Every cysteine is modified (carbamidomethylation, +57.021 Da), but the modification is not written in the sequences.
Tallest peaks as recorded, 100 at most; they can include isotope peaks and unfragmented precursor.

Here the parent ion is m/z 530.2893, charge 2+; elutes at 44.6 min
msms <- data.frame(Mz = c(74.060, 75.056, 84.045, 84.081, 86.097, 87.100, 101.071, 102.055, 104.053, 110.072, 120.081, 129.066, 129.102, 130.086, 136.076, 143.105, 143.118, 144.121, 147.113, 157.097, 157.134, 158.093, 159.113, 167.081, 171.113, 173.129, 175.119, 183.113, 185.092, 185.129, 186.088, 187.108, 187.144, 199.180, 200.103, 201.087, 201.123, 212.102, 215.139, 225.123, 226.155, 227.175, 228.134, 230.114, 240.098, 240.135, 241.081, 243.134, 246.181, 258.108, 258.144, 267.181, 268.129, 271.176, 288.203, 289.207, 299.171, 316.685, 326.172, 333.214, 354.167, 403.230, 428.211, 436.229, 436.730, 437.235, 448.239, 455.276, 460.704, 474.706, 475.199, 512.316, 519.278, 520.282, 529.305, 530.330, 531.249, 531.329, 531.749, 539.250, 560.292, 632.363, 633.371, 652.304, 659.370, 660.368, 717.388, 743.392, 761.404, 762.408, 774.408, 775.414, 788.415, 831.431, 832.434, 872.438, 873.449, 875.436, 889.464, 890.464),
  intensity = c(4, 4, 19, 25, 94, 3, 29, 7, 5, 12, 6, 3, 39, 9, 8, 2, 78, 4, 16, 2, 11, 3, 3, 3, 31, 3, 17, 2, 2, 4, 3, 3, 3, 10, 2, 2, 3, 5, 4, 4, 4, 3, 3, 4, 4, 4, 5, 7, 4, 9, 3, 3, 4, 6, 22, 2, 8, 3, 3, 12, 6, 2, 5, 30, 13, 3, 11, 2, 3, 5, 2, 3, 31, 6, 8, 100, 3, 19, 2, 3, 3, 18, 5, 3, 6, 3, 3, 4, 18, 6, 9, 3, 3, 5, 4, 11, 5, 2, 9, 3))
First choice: GIQEIADSVK
Conf.: 99%
Mods: none | Mass error: +3.1 ppm | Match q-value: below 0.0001 | From protein: Pyruvate dehydrogenase protein X component, mitochondrial (Pdhx, Q8BKZ9) | Order taken from the database: G1-I2
Fragment assignments:
  86.097 immonium L/I
  143.118 a2
  129.102 y1-H2O
  171.113 b2
  519.278 y5
  436.229 y8-H2O^2+
  101.071 immonium Q
  84.081 immonium K-NH3
  84.045 immonium E-H2O
  632.363 y6
  761.404 y7
  147.113 y1
  436.730 y8-H2O^2+ iso1
  333.214 y3
  872.438 y8-NH3
  157.134 int. IA-CO
  448.239 y4
  889.464 y8
  130.086 y1-NH3
  258.108 int. QE
  299.171 b3
  243.134 int. EI
  102.055 immonium E
  520.282 y5 iso1
  271.176 a3
  762.408 y7 iso1
  633.371 y6 iso1
  428.211 b4
  185.129 int. IA
  215.139 int. EI-CO
  144.121 a2 iso1
  225.123 int. EI-H2O
  230.114 int. QE-CO
  240.098 int. QE-H2O
  246.181 y2
  743.392 y7-H2O
  87.100 immonium L/I iso1
  187.108 int. SV
  437.235 y8-H2O^2+ iso2
  890.464 y8 iso1
  316.685 y6^2+
  159.113 int. SV-CO

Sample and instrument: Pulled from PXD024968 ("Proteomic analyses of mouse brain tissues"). The sample is from Mus musculus. Digestion: trypsin. Fragmentation was carried out by HCD, with Q Exactive HF as the instrument.